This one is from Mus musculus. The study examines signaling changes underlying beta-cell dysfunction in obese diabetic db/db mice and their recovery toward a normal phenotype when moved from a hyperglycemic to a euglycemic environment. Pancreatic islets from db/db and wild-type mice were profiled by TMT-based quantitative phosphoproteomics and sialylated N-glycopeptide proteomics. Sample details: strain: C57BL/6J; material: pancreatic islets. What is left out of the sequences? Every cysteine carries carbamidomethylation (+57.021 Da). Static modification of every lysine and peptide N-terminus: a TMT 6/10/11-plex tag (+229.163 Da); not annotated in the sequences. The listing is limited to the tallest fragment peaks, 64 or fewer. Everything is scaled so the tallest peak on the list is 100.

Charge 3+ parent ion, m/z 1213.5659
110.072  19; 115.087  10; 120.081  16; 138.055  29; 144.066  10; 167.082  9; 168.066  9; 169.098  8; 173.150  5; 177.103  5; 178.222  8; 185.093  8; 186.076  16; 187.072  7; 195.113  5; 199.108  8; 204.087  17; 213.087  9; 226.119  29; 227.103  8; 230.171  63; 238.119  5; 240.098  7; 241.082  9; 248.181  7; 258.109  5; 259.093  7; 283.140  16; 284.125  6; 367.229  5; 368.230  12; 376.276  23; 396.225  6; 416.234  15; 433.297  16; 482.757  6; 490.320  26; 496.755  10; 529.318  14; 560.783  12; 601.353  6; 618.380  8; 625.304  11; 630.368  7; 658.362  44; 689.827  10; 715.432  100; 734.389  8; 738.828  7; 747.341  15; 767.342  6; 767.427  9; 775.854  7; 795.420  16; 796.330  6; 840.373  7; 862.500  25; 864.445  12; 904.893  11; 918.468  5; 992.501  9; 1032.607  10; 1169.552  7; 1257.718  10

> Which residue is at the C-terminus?
K = lysine.

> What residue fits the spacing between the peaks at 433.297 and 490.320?
Between the peaks lies a gap of 57.023, matching glycine (G), for which the residue mass is 57.021.

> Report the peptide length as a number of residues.
Its length is 29 residues.

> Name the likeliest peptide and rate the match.
GELEHS(+79.97)QQEEDGEEAM(+15.99)VGTPQGLFPQGGK (prob. 99%)

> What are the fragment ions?
- 110.072: immonium H
- 120.081: immonium F
- 187.072: internal-GE
- 199.108: internal-TP
- 226.119: internal-PQ
- 230.171: cleaved tag
- 240.098: internal-QE-H2O
- 241.082: internal-EE-H2O
- 258.109: internal-QE
- 259.093: internal-EE
- 283.140: internal-PQG
- 376.276: y_1
- 396.225: internal-PQGL
- 416.234: b_2
- 433.297: y_2
- 490.320: y_3
- 496.755: b_7-H3PO4 2+
- 529.318: b_3
- 560.783: b_8-H3PO4 2+
- 601.353: y_4-NH3
- 618.380: y_4
- 625.304: b_9-H3PO4 2+
- 630.368: a_4
- 658.362: b_4
- 689.827: b_10-H3PO4 2+
- 715.432: y_5
- 747.341: b_11-H3PO4 2+
- 767.427: a_5
- 775.854: b_12-H3PO4 2+
- 795.420: b_5
- 796.330: b_11 2+
- 840.373: b_13-H3PO4 2+
- 862.500: y_6
- 864.445: b_6-H3PO4
- 904.893: b_14-H3PO4 2+
- 992.501: b_7-H3PO4
- 1032.607: y_8
- 1257.718: y_10

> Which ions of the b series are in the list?
b2, b3, b4, b5 and b11.

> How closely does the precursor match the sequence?
Using the theoretical m/z of 1213.5623, one obtains an error of +3.0 ppm.

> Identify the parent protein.
Chromogranin-A (Chga, P26339), residues 303 to 331.

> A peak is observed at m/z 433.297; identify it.
The signal at m/z 433.297 corresponds to y_2, namely the last 2 residues (GK), charge 1+.